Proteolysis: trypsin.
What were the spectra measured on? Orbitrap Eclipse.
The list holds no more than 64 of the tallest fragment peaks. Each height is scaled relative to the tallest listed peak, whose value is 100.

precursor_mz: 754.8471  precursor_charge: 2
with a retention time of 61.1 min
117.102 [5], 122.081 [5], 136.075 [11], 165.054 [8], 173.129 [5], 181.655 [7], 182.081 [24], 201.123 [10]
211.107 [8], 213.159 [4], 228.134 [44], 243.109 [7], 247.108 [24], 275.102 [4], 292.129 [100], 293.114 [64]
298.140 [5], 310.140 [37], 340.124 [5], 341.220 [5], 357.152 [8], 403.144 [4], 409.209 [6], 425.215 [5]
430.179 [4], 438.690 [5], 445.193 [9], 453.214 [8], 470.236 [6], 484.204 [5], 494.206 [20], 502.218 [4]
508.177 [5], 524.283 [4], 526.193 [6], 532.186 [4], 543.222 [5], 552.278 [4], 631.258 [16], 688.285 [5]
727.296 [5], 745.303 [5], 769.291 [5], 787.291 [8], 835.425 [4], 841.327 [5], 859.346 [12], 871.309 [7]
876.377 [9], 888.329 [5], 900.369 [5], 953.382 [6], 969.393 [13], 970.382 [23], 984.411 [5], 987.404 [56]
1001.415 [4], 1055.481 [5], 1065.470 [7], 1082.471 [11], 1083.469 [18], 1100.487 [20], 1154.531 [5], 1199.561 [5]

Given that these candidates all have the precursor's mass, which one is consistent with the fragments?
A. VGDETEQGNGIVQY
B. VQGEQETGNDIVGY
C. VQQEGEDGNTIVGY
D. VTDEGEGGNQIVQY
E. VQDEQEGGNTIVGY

Candidate D, VTDEGEGGNQIVQY.

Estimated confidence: very strong
Fragment assignments: y2-H2O at 292.129, y2-NH3 at 293.114, b10 at 987.404, int(VQ) at 228.134, y2 at 310.140, y1 at 182.081, b10-NH3 at 970.382, b11 at 1100.487, b11-NH3 at 1083.469, b6 at 631.258, b10-H2O at 969.393, b9 at 859.346, b11-H2O at 1082.471, imm(Y) at 136.075, b2 at 201.123, b4 at 445.193, int(GGNQ) at 357.152, int(NQ) at 243.109, y3 at 409.209, b7 at 688.285, b3-H2O at 298.140, b8 at 745.303, b12 at 1199.561, b9-H2O at 841.327, int(QIV) at 341.220, b8-H2O at 727.296, b5-H2O at 484.204, a2 at 173.129, int(TDEG) at 403.144, int(IV) at 213.159, b5 at 502.218